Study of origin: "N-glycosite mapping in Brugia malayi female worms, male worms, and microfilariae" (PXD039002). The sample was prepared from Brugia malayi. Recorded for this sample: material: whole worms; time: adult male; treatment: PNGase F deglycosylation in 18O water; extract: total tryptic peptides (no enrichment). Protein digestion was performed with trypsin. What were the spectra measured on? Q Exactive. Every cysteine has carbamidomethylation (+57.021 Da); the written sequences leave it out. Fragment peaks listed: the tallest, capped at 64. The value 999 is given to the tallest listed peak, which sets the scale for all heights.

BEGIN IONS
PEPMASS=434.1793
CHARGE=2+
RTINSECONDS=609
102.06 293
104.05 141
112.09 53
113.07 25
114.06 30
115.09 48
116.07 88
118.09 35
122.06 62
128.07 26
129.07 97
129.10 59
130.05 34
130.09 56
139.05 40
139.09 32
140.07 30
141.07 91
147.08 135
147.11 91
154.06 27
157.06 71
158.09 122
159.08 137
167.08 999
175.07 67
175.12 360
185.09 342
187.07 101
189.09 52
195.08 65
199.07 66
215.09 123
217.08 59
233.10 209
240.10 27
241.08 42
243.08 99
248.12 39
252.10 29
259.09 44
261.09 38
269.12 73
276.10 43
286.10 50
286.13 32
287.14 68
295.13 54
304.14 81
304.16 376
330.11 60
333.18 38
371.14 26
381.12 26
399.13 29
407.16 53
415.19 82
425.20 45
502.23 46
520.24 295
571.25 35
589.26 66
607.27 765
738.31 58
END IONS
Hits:
- EMSSEER: firm
Modified residues: none; Precursor error: +0.1 ppm; Explained intensity: 54%; Bonds covered: 5 of 6; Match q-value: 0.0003; Protein: Moesin/ezrin/radixin homolog 1 (Bma-erm-1, A0A0K0J3J0); Location: 402-408; Organism: Brugia malayi; Precursor neutral mass: 866.344 Da; Order not shown by the fragments: S4-E5
Ions assigned: 175.12 = y1, 304.16 = y2, 520.24 = y4, 607.27 = y5, 304.14 = y5++, 738.31 = y6, 261.09 = b2, 158.09 = y1-NH3, 287.14 = y2-NH3, 415.19 = y3-H2O, 502.23 = y4-H2O, 589.26 = y5-H2O, 295.13 = y5-H2O++, 243.08 = b2-H2O, 330.11 = b3-H2O, 102.06 = a1, 233.10 = a2, 147.08 = int. SS-CO, 157.06 = int. SS-H2O, 175.07 = int. SS, 189.09 = int. SE-CO, 199.07 = int. SE-H2O, 217.08 = int. SE, 241.08 = int. EE-H2O, 259.09 = int. EE, 104.05 = imm(M), 112.09 = imm(R-NH3)